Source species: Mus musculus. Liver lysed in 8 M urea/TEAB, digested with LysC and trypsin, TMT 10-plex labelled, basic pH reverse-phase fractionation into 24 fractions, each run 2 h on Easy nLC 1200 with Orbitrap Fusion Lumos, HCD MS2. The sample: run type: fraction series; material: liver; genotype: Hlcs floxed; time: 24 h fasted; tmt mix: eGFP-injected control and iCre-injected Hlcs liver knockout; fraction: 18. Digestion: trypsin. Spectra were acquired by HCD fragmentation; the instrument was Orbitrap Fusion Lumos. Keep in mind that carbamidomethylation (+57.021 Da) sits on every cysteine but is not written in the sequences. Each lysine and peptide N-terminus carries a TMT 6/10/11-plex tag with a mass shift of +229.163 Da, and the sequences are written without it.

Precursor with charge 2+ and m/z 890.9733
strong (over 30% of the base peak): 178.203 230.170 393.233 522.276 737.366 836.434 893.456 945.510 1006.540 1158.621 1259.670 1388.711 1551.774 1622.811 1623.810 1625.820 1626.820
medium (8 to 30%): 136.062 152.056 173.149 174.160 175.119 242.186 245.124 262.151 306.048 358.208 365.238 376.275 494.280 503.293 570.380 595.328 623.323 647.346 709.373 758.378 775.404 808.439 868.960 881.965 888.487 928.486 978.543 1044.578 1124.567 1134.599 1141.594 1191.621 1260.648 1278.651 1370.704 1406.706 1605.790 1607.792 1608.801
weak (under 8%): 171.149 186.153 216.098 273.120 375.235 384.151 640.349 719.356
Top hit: YETNVGIQGSQLSR (confidence 0.99)
Mods: only the fixed ones; Elemental formula: C73[13C]4H126N21[15N]O26; Calculated monoisotopic mass: 1779.9318 Da; Precursor mass error: +0.1 ppm; Explained intensity: 64%; Protein's organism: Mus musculus; Neutral mass: 1779.932 Da; Order not fixed by the main ion series: none
Labelled peaks: 175.119 (y1) | 262.151 (y2) | 375.235 (y3) | 503.293 (y4) | 647.346 (y6) | 775.404 (y7) | 888.487 (y8) | 945.510 (y9) | 1044.578 (y10) | 1158.621 (y11) | 1259.670 (y12) | 1388.711 (y13) | 393.233 (b1) | 522.276 (b2) | 623.323 (b3) | 737.366 (b4) | 836.434 (b5) | 893.456 (b6) | 1006.540 (b7) | 1134.599 (b8) | 1191.621 (b9) | 1278.651 (b10) | 1406.706 (b11) | 245.124 (y2-NH3) | 358.208 (y3-NH3) | 758.378 (y7-NH3) | 928.486 (y9-NH3) | 1141.594 (y11-NH3) | 1370.704 (y13-H2O) | 719.356 (b4-H2O) | 1260.648 (b10-H2O) | 365.238 (a1) | 494.280 (a2) | 595.328 (a3) | 709.373 (a4) | 808.439 (a5) | 978.543 (a7) | 881.965 (p-H2O++) | 216.098 (TN internal) | 273.120 (QGS internal) | 230.170 (intact tag)